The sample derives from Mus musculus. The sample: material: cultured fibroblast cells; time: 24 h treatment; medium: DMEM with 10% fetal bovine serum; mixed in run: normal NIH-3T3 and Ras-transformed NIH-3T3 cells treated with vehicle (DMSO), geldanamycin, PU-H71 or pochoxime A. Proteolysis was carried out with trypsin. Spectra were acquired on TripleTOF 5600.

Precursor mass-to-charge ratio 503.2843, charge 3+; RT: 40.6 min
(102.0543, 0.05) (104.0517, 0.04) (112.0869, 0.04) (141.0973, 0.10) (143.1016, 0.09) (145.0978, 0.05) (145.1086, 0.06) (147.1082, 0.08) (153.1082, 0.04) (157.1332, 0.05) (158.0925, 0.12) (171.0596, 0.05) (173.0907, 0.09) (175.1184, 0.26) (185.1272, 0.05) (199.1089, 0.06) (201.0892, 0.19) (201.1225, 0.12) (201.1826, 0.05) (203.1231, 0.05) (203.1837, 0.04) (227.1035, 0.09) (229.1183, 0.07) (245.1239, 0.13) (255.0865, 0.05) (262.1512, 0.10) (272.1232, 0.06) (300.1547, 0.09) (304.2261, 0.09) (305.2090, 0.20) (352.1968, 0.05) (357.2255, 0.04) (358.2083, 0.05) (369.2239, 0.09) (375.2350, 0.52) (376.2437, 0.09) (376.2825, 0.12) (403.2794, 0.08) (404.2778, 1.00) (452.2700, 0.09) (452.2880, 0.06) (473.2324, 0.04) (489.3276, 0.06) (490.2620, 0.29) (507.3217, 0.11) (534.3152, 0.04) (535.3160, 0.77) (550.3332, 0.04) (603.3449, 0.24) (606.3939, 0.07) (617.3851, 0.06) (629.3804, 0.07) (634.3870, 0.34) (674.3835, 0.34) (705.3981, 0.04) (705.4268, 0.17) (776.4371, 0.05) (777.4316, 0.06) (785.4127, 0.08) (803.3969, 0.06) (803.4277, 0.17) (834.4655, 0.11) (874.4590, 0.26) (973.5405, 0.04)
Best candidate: [iTRAQ8plex]-VMVAEALDISR
Estimated confidence: high, 99%
Not ruled out: none found
Mods: an iTRAQ 8-plex tag on the N-terminus
Theoretical neutral mass: 1506.8383 Da
Error: -4.8 ppm
Matched intensity: 72%
Protein: Succinate--CoA ligase [GDP-forming] subunit beta, mitochondrial (Suclg2, Q9Z2I8)
Organism: Mus musculus
Fragment ions:
102.0543	imm. E
104.0517	imm. M
112.0869	imm. R-17
157.1332	internal AL-28
158.0925	y1-17
175.1184	y1
185.1272	internal AL
201.1225	internal IS
229.1183	internal LD
245.1239	y2-17
262.1512	y2
272.1232	internal AEA
300.1547	internal VAE
357.2255	y3-18
358.2083	y3-17
375.2350	y3
376.2825	a1
404.2778	b1
473.2324	y4-17
490.2620	y4
507.3217	a2
535.3160	b2
603.3449	y5
606.3939	a3
634.3870	b3
674.3835	y6
705.4268	b4
785.4127	y7-18
803.4277	y7
834.4655	b5
874.4590	y8
973.5405	y9